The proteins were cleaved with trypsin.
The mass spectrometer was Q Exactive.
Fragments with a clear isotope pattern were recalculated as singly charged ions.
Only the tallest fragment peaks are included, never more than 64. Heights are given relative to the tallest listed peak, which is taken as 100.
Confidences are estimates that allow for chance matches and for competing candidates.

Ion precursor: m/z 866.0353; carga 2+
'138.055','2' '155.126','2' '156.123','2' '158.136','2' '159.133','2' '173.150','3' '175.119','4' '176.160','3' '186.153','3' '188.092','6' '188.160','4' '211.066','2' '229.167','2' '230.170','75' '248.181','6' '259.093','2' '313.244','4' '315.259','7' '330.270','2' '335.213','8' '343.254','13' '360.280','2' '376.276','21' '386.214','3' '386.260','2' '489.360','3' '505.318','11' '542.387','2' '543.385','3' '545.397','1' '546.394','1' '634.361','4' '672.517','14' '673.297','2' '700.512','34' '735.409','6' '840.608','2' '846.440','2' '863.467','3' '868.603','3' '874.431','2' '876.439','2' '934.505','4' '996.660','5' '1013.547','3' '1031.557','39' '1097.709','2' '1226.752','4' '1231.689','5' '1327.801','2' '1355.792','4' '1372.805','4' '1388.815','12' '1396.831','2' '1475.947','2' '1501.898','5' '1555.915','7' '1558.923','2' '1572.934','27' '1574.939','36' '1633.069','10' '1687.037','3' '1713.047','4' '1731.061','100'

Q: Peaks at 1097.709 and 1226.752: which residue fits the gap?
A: The spacing comes out at 129.043. That corresponds to glutamate (E), residue mass 129.043.

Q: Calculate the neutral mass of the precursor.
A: It comes to 1730.056 Da, via (m/z − 1.00728) × 2.

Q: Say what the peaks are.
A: [(230.170, "tag ion"), (315.259, "a1"), (343.254, "b1"), (376.276, "y1"), (505.318, "y2"), (634.361, "y3"), (672.517, "a2"), (700.512, "b2"), (735.409, "y4"), (840.608, "a4"), (846.440, "y5-17"), (863.467, "y5"), (868.603, "b4"), (934.505, "y6"), (996.660, "b5"), (1013.547, "y7-18"), (1031.557, "y7"), (1097.709, "b6"), (1226.752, "b7"), (1327.801, "a8"), (1355.792, "b8"), (1388.815, "y8"), (1731.061, "parent")]

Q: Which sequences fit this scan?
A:
  [+229.1629]-LK[+229.1629]PAQTEEK[+229.1629] [99%]

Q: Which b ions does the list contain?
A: b1, b2, b4, b5, b6, b7 and b8.

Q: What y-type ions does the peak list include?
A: y1, y2, y3, y4, y5, y6, y7 and y8.